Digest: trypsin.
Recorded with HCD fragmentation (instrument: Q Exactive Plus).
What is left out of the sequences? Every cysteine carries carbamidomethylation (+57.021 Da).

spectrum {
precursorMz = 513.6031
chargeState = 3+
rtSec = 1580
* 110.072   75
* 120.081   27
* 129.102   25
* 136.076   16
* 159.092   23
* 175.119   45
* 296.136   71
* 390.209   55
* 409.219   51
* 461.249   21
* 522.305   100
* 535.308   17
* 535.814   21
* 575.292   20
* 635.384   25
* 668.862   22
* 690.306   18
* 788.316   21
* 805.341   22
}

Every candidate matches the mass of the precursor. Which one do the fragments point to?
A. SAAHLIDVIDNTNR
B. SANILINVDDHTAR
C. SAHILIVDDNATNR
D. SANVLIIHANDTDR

(C)
Match counts for b and y ions: 3 for A, 1 for B, 10 for C and 1 for D.

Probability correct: 99%
What each peak is: 110.07 Imm-H, 175.12 y1, 296.14 b3, 390.21 y3, 409.22 b4, 461.25 y4, 522.31 b5, 575.29 y5, 635.38 b6, 690.31 y6, 788.32 y7-NH3, 805.34 y7